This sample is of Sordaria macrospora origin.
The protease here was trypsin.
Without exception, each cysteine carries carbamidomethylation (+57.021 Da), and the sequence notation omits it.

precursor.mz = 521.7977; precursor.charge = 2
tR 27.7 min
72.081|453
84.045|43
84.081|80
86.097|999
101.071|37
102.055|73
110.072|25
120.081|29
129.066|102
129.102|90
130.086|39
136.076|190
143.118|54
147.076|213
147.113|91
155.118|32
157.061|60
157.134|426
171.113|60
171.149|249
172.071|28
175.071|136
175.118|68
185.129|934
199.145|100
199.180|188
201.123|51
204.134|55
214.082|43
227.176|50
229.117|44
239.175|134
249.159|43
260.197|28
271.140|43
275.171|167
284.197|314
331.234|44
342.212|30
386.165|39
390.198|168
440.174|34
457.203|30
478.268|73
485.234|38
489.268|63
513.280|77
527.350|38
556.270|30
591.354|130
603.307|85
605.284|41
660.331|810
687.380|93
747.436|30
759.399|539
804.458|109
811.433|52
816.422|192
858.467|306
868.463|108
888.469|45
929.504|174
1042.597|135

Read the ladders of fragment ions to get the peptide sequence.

The precursor is at m/z 521.7977, its charge is 2+, and its neutral mass is 1041.581 Da.

y series, C-terminal residue first, counted from water plus a proton (19.018):
y1 147.113: +128.095 = K
y2 204.134: +57.021 = G
y3 275.171: +71.037 = A
y4 390.198: +115.027 = D
y5 489.268: +99.070 = V
y6 603.307: +114.039 = N
y7 660.331: +57.024 = G
y8 759.399: +99.068 = V
y9 858.467: +99.068 = V
y10 929.504: +71.037 = A
The whole peptide (MH+) lies 113.08 above the last y ion, matching L/I

b ladder, starting at 1.007 for a proton, read from the N-terminus:
b2 185.129: +184.122 = a gap that could be A + L/I
b3 284.197: +99.068 = V

So the match is IAVVGNVDAGK, and its mass works out to 1041.582 Da. The steps do not tell L from I, so the letters chosen there are not shown by the ladders.

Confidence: firm
Peak assignments: 147.113: y1; 204.134: y2; 275.171: y3; 390.198: y4; 489.268: y5; 603.307: y6; 660.331: y7; 759.399: y8; 858.467: y9; 929.504: y10; 185.129: b2; 284.197: b3; 129.102: y1-H2O; 130.086: y1-NH3; 157.134: a2; 513.280: p-NH3++; 101.071: AG-CO internal; 129.066: AG internal; 143.118: AV-CO internal; 171.113: AV internal; 171.149: VV-CO internal; 172.071: GN internal; 199.145: VV internal; 271.140: VGN internal; 386.165: GNVD internal; 72.081: Imm-V; 84.081: Imm-K-NH3; 86.097: Imm-L/I
Probable co-eluting peptide: SSGGYIM(ox)ALK, charge 2, m/z 521.76; its peaks: 175.071: b2; 260.197: y2; 331.234: y3; 478.268: y4; 591.354: y5; 811.433: y7; 868.463: y8